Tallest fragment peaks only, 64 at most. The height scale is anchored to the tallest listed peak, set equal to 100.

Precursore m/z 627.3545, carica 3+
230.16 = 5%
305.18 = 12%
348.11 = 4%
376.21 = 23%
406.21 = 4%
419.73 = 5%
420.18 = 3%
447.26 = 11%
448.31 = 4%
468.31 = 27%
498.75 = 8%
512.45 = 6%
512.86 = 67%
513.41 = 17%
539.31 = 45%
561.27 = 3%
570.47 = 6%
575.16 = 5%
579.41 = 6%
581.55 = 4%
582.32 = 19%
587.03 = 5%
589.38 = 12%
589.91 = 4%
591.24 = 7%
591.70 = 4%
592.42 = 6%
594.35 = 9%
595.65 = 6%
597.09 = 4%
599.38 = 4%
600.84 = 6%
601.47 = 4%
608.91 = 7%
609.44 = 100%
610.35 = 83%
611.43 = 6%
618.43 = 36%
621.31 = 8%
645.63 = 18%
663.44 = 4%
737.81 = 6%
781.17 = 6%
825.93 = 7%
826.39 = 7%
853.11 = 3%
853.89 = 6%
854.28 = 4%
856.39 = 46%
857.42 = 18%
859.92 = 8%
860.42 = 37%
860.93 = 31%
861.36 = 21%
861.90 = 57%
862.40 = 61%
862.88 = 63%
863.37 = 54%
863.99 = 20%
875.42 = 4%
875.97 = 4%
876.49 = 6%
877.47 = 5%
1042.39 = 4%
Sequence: [TMTpro]-TK[TMTpro]GEPGPSQASGR [0.90]
Modifications: a TMTpro tag on the N-terminus and a TMTpro tag on K2; Share of listed intensity explained: 13%; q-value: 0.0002; From protein: D-alanyl-D-alanine carboxypeptidase (KY5_4447, A0A291QDD7); Organism: Streptomyces formicae; Measured neutral mass: 1879.042 Da; Residues the ladder does not order: G3-E4, P5-G6, P7-R13
Identified fragments:
mz,ion
512.86,b4^2 or y11-H2O^2
856.39,y9
857.42,y9+i
406.21,b1
1042.39,y11
589.91,b6^2

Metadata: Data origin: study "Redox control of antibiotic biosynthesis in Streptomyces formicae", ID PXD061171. Species sampled: Streptomyces formicae. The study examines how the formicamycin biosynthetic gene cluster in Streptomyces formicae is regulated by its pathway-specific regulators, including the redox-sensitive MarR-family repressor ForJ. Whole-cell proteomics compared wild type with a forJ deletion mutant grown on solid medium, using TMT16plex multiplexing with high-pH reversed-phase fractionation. Peptides were generated by digestion with trypsin. Data were collected with CID fragmentation on Orbitrap Eclipse. Fragment tolerance: 0.5 m/z.